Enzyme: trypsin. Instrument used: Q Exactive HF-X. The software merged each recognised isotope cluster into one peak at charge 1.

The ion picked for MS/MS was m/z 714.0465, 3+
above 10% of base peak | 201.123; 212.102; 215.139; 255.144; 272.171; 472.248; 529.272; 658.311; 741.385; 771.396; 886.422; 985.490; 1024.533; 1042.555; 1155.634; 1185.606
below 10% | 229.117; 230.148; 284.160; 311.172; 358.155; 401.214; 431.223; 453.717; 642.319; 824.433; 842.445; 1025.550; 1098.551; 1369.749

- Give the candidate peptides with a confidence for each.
  TKSNPNVTLSLVDLEGAEPR [0.99]

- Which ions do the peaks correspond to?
  * 529.272 = y5
* 886.422 = y8
* 272.171 = y2
* 658.311 = y6
* 771.396 = y7
* 985.490 = y9
* 201.123 = internal-VT
* 741.385 = b7
* 1024.533 = b10-H2O
* 1042.555 = b10
* 1185.606 = y11
* 1155.634 = b11
* 255.144 = y2-NH3
* 212.102 = internal-NP
* 215.139 = internal-TL
* 472.248 = y4
* 401.214 = y3
* 311.172 = internal-PNV
* 642.319 = b6
* 431.223 = b4
* 230.148 = b2
* 229.117 = internal-DL

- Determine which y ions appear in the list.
  y2, y3, y4, y5, y6, y7, y8, y9 and y11.

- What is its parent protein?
  Photosystem II extrinsic protein V (psbV, Q55210, Picosynechococcus sp.), residues 79 to 98.